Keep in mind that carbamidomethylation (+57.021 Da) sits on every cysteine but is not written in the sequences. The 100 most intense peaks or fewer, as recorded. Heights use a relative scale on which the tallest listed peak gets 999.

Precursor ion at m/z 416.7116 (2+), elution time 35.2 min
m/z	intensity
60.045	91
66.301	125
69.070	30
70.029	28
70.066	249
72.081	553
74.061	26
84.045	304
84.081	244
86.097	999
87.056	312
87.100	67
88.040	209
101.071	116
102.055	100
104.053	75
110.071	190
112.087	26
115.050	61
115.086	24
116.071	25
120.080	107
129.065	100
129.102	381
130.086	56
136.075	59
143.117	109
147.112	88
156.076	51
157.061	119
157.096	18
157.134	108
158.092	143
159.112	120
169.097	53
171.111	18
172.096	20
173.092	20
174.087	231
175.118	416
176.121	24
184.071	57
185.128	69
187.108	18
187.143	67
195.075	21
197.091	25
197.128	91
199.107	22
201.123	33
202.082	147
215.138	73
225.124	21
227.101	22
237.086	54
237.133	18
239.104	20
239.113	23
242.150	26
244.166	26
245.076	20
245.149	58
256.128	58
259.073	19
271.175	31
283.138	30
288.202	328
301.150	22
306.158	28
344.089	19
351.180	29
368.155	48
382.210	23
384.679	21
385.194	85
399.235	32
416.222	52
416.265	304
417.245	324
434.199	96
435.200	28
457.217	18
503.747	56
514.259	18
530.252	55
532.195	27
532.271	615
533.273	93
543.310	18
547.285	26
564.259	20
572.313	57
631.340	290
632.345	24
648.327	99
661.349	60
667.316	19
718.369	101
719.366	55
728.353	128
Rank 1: NSVDELR
Match confidence: 98%
Chemical formula: C33H57N11O14
Explained peaks: imm(S) 60.045; imm(V) 72.081; imm(E-H2O) 84.045; imm(L/I) 86.097; a1 87.056; imm(L/I)+i 87.100; imm(D) 88.040; imm(E) 102.055; imm(R-NH3) 112.087; y1-NH3 158.092; int. SV-CO 159.112; int. SV-H2O 169.097; a2 174.087; y1 175.118; y1+i 176.121; b2-H2O 184.071; int. SV 187.108; b2 202.082; int. DE 245.076; y2-NH3 271.175; b3-H2O 283.138; y2 288.202; b3 301.150; y6-NH3²⁺ 351.180; y3-H2O 399.235; y4-H2O 514.259; y4 532.271; y4+i 533.273; y5 631.340; y5+i 632.345; y6 718.369
Probably mixed in: IATIGSDR [z=2] - b2 185.128; y4 434.199; b6 543.310; y5 547.285; y6 648.327; y7 719.366

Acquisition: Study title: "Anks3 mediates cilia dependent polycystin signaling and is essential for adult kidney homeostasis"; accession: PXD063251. Taxonomy: Mus musculus. Conditions of this sample: strain: Pkd1 flox/flox; Pax8rtTA; TetOCre; material: primary kidney cell culture; extract: anti-Anks3 immunoprecipitate, 75 kDa gel band. Digestion: trypsin. Mass spectrometer used: Q Exactive Plus.